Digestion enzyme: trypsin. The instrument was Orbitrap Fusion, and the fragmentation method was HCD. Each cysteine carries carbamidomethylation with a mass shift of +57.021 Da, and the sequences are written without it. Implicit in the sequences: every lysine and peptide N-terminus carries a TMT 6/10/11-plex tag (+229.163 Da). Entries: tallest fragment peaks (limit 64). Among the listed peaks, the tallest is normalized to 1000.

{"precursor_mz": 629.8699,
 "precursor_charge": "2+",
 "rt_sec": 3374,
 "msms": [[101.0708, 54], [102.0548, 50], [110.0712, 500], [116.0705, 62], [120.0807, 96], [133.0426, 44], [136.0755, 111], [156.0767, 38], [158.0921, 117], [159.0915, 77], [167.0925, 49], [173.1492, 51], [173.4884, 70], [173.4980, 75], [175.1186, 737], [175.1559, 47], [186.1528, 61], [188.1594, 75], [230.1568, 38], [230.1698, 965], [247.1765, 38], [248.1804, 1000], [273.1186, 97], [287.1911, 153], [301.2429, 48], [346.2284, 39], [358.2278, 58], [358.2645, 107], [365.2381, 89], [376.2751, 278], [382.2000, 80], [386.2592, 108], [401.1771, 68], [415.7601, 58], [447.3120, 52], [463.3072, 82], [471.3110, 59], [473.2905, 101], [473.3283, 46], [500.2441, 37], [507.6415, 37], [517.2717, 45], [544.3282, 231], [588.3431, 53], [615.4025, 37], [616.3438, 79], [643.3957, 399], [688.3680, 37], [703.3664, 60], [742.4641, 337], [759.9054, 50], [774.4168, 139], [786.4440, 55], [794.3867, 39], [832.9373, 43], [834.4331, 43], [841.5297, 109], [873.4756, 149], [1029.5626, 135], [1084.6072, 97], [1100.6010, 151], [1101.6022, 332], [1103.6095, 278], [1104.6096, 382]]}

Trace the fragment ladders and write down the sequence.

Precursor (2+) at m/z 629.8699: neutral mass 1257.725 Da.

y series, read from the C-terminus, beginning at water plus a proton (19.018):
y1 175.1186: +156.1008 = R
y(n) 517.2717: +342.1531 = an open gap
y(n) 616.3438: +99.0721 = V
y(n) 786.4440: +170.1002 = perhaps A + V, or G + L/I (order unknown)
y(n) 873.4756: +87.0316 = S
Difference between MH+ and the last y ion: 385.26 = perhaps R, or G + V, after taking off the terminal +229.16 (order unknown)

b-ion series, N-terminus onward, starting at 1.007 (a proton):
b1 287.1911: +286.1838 = G with the terminal +229.16
b2 386.2592: +99.0681 = V
b3 473.2905: +87.0313 = S
b4 544.3282: +71.0377 = A
b5 643.3957: +99.0675 = V
b6 742.4641: +99.0684 = V
b7 841.5297: +99.0656 = V
b(n) 1084.6072: +243.0775 = perhaps D + Q, or E + N (order unknown)
Last b ion to whole peptide (MH+, less water): 156.11 = R

Together the steps give GVSAVVV{243.0775}R, with each open stretch written as its mass.

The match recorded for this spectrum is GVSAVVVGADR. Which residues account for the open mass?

243.0775 Da is GAD, whose residues add up to 243.086.
Its calculated mass is 1257.724 Da, and the precursor gives 1257.725.

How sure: firm
Fragment matches: y1-NH3 at 158.0921; y1 at 175.1186; intact tag at 230.1698; y2-NH3 at 273.1186; b1 at 287.1911; a2 at 358.2645; b2 at 386.2592; y4-NH3 at 401.1771; b3 at 473.2905; y5-NH3 at 500.2441; y5 at 517.2717; b4 at 544.3282; a5 at 615.4025; y6 at 616.3438; b5 at 643.3957; b6 at 742.4641; y8 at 786.4440; b7 at 841.5297; y9 at 873.4756; b10 at 1084.6072